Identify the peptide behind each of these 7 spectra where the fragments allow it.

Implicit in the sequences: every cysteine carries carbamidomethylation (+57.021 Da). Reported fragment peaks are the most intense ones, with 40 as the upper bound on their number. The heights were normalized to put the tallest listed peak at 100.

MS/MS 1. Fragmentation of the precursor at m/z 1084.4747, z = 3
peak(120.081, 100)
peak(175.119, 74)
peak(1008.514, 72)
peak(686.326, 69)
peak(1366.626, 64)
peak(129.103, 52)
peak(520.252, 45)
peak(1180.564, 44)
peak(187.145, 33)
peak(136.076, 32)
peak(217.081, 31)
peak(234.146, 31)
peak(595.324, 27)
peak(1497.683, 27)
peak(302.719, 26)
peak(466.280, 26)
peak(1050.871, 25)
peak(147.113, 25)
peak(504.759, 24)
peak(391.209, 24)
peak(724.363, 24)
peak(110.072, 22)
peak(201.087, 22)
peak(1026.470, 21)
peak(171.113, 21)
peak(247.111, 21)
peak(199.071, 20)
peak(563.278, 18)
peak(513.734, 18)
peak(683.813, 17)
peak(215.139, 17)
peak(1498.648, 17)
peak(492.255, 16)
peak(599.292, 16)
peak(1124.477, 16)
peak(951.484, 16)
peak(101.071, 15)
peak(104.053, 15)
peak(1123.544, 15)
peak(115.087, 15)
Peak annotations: none
Peptide call: unassigned

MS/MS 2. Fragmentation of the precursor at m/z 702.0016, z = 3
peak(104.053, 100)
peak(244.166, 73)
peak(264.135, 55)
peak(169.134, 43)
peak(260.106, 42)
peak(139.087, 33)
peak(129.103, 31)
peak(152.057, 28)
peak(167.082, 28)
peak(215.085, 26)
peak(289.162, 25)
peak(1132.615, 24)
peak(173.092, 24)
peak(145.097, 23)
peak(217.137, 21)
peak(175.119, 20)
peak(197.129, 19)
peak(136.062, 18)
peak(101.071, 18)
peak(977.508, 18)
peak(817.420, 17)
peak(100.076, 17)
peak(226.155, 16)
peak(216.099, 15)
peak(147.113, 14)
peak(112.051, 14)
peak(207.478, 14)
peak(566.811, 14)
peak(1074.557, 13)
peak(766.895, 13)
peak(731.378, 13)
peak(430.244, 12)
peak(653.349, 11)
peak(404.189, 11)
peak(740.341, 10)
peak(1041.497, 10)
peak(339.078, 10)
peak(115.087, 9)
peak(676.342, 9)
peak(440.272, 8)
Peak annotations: none
Peptide call: no reliable match

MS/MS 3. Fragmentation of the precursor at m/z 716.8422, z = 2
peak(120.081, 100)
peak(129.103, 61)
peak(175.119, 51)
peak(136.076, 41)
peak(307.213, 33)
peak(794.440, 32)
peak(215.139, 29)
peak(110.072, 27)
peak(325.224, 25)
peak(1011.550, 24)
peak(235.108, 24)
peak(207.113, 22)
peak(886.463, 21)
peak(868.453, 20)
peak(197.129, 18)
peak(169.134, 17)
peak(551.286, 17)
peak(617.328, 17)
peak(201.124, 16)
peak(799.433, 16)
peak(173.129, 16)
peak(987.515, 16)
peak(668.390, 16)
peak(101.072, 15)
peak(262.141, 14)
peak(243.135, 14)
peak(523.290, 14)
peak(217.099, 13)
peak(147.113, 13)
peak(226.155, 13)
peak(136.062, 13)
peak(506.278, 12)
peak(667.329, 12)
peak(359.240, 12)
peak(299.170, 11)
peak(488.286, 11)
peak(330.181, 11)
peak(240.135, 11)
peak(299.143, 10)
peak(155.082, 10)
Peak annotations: imm(F) = 120.08; y1 = 175.12; a2 = 207.11; b2-H2O = 217.10; b2 = 235.11; b3-H2O = 330.18; y3 = 359.24; y4 = 488.29; y5 = 617.33; y7-H3PO4 = 799.43; y8-H3PO4 = 886.46; y9-H3PO4 = 987.52
Peptide call: FSLTSS(+79.97)IEEAIR - 85%; FSLTS(+79.97)SIEEAIR - 10%

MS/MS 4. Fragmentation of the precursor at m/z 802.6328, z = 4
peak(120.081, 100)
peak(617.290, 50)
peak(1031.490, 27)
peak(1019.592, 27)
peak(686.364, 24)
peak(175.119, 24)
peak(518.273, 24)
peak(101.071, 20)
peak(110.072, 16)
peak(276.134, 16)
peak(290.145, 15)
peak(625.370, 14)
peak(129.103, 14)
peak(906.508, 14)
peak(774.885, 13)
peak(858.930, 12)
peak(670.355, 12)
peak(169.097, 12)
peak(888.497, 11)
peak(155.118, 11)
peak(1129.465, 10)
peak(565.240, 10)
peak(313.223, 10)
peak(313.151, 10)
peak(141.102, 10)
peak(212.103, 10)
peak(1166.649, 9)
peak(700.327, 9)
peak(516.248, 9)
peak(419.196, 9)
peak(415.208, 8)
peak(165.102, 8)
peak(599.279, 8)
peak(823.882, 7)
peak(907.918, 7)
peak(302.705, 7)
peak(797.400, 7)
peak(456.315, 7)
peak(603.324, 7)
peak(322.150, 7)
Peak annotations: none
Peptide call: unidentified

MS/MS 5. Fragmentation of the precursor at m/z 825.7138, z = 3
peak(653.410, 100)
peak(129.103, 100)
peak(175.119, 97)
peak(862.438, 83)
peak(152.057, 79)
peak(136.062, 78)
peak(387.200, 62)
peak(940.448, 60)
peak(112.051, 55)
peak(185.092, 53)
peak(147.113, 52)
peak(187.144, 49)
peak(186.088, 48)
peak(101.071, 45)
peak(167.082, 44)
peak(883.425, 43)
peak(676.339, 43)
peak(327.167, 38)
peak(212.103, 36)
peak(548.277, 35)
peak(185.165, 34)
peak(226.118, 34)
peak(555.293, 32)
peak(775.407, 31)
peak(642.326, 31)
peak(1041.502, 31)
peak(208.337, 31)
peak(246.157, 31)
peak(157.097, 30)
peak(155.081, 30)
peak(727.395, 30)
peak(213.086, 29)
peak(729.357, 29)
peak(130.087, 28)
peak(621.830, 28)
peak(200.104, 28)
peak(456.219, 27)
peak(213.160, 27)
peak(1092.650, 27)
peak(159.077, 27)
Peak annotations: none
Peptide call: no confident match

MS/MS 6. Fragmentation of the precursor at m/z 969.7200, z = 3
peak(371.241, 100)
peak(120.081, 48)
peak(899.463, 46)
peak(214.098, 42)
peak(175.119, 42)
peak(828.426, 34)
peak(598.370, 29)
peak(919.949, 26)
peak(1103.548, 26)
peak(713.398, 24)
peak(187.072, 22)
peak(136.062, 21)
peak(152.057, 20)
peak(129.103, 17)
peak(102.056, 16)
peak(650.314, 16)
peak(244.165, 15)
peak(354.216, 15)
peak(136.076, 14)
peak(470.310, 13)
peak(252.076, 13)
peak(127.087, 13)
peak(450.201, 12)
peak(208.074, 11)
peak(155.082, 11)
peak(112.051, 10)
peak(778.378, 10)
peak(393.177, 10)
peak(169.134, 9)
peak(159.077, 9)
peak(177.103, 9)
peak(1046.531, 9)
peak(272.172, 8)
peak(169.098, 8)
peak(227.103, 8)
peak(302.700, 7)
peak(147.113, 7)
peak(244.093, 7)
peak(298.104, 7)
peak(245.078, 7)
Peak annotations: none
Peptide call: unidentified

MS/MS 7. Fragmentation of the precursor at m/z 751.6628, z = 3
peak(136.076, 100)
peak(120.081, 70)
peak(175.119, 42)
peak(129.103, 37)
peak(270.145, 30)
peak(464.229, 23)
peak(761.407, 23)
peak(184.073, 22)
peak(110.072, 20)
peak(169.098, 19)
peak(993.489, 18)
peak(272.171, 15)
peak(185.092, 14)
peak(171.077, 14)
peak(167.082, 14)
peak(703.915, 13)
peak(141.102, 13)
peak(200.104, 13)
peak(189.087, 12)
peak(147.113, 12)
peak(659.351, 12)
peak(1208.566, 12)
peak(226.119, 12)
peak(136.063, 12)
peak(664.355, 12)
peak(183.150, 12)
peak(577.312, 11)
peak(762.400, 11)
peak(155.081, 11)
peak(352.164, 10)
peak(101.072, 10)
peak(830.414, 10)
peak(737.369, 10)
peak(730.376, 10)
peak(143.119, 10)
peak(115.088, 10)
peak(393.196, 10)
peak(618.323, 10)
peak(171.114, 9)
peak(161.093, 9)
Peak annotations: none
Peptide call: unassigned

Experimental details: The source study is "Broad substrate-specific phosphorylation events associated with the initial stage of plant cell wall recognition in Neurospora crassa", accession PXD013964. Source organism: Neurospora crassa. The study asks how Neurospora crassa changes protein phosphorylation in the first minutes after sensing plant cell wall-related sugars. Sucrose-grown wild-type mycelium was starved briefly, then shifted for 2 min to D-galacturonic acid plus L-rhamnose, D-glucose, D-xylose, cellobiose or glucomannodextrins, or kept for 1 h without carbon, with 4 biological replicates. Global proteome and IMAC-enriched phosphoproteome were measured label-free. Acquired on Q Exactive.